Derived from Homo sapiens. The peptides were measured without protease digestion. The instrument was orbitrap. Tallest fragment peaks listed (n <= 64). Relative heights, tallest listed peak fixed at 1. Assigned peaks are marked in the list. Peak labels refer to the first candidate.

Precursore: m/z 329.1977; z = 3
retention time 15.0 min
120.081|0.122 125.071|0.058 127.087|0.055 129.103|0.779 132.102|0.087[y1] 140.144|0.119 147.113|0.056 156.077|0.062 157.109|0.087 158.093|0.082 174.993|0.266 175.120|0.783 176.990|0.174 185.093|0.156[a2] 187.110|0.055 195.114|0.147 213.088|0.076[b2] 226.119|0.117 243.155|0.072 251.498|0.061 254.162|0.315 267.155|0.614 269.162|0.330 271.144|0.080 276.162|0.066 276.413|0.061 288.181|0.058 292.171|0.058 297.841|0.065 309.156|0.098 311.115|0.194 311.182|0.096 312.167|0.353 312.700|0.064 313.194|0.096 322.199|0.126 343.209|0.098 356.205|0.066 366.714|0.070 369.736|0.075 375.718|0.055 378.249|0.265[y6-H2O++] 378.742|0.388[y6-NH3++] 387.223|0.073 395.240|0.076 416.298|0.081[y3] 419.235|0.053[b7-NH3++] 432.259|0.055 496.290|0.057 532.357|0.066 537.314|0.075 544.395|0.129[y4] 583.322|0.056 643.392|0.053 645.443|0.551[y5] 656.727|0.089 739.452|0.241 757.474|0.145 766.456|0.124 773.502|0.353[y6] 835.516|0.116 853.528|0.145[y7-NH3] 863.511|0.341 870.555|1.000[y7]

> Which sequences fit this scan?
DPQTKRKL [0.99]

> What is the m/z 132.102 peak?
Peak m/z 132.102 -> y1: the last residue (L), charge 1+.